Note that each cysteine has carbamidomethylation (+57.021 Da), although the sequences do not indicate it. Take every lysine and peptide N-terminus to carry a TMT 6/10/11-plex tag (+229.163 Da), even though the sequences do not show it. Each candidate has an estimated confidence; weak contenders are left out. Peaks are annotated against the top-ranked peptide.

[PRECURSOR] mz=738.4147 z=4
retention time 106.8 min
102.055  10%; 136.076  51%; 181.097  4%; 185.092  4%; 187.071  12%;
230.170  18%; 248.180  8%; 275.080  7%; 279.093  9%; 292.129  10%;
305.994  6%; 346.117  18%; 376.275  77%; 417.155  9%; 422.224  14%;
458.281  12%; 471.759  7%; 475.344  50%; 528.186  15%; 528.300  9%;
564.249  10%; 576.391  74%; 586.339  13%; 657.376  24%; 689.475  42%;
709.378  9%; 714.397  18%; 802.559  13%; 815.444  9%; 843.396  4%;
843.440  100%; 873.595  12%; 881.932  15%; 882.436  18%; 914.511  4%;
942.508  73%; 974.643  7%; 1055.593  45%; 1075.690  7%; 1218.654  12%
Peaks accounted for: 376.275 [y1+]; 475.344 [y2+]; 576.391 [y3+]; 689.475 [y4+]; 802.559 [y5+]; 873.595 [y6+]; 974.643 [y7+]; 1075.690 [y8+]; 458.281 [b2+]; 586.339 [b3+]; 657.376 [b4+]; 714.397 [b5+]; 843.440 [b6+]; 942.508 [b7+]; 1055.593 [b8+]; 1218.654 [b9+]; 815.444 [a6+]; 914.511 [a7+]; 187.071 [internal-GE]; 275.080 [internal-CN]; 292.129 [internal-YQ]; 346.117 [internal-ACN]; 417.155 [internal-ACNA]; 102.055 [imm. E]; 136.076 [imm. Y]; 230.170 [tag ion]
Interpretation: LDQAGEVLYQACNAITTAILTVK
Match probability: 0.99
Modifications: only the fixed ones
Formula: C125[13C]8H222N30[15N]2O40S
Precursor mass error: +1.6 ppm
Matched intensity: 85%
Bonds covered: 16 of 22
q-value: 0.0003
Source protein: Titin (Ttn, A2ASS6)
Residues: 13249-13271

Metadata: This sample is of Mus musculus origin. The enzyme used for digestion was trypsin. Fragment spectra were generated by HCD and measured on Q Exactive.